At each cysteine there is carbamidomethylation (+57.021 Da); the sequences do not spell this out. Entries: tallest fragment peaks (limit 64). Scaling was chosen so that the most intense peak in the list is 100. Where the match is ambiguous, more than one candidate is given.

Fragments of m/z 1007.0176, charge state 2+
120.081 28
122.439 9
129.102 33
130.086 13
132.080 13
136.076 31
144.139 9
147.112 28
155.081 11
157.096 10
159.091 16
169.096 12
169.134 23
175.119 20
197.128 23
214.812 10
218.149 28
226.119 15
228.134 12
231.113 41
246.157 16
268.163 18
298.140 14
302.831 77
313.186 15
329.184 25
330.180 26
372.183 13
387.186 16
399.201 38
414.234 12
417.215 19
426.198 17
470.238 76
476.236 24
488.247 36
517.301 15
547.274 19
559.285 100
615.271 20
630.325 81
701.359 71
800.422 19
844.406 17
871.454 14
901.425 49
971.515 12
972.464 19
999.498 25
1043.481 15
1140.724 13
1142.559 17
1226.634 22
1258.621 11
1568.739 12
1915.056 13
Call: [Delta:H(2)C(2)]-FGVSAAAAVAVAAGPAEAAEEK
Reliability: fairly high, 90%
Theoretical neutral mass: 2012.0215 Da
Error: -0.4 ppm
Backbone bonds with an ion: 16 of 21
From protein: Large ribosomal subunit protein bL12 (rplL, B4EYV0)
Assignments:
120.081 → imm(F)
129.102 → y1-H2O
130.086 → y1-NH3
147.112 → y1
155.081 → internal GP
157.096 → internal GV
169.096 → internal PA
226.119 → internal AGP
231.113 → b2
298.140 → internal PAE
313.186 → internal AAAV
329.184 → internal VSAA
330.180 → b3
387.186 → y3-H2O
399.201 → b4-H2O
417.215 → b4
470.238 → b5-H2O
476.236 → y4
488.247 → b5
547.274 → y5
559.285 → b6
630.325 → b7
701.359 → b8
800.422 → b9
844.406 → y8
871.454 → b10
901.425 → y9
972.464 → y10
1043.481 → y11
1142.559 → y12

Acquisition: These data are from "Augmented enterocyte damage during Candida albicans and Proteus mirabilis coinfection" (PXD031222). Species in the dataset: Candida albicans and Proteus mirabilis HI4320. Sample details: strain: HI4320; medium: KBM cell culture medium; treatment: none (unconditioned medium); time: 5 h. The peptides result from digestion with trypsin. Measurements were performed with Q Exactive HF as the instrument.